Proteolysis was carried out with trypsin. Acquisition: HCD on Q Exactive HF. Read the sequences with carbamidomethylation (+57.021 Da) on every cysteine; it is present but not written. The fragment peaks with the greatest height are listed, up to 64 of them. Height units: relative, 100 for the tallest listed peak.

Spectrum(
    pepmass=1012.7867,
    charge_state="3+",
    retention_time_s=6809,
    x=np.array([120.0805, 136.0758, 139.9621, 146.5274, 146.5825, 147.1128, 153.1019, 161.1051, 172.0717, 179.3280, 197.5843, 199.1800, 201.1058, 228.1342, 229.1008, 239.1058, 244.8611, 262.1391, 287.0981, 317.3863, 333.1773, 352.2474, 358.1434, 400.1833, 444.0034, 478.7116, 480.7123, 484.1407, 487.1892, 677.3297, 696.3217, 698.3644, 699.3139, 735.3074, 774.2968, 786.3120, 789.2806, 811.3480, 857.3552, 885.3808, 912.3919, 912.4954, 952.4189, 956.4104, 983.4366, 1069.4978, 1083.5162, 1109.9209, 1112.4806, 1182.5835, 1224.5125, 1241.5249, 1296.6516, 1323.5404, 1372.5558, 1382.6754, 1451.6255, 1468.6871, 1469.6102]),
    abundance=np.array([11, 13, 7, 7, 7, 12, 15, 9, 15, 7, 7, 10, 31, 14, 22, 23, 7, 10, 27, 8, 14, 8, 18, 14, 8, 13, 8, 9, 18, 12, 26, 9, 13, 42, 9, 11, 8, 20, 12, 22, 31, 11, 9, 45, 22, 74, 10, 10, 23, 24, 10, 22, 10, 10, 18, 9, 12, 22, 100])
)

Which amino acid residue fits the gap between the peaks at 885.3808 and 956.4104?
Delta = 71.0296; match: alanine (A) (residue mass 71.0371).

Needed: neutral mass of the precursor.
The calculation (m/z − 1.00728) × 3 returns 3035.338 Da.

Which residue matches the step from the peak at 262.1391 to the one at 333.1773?
The step is 71.0382; alanine (A) has residue mass 71.0371 and matches it.

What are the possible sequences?
VPNDCLGEALINGDVPMEEATDFSEADK
Estimated probability: 98%

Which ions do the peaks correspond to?
y1 (147.1128); y2 (262.1391); y3 (333.1773); y6 (696.3217); y7 (811.3480); y8 (912.3919); y9 (983.4366); y10 (1112.4806); y11 (1241.5249); y12 (1372.5558); y13 (1469.6102); y13^2 (735.3074); b6 (699.3139); b8 (885.3808); b9 (956.4104); b10 (1069.4978); b11 (1182.5835); b14 (1468.6871); b14-NH3 (1451.6255); internal NG (172.0717); internal PM-CO (201.1058); internal IN (228.1342); internal PM (229.1008); internal NGD (287.0981); internal PME (358.1434); internal INGD (400.1833); internal PMEE (487.1892); immonium F (120.0805)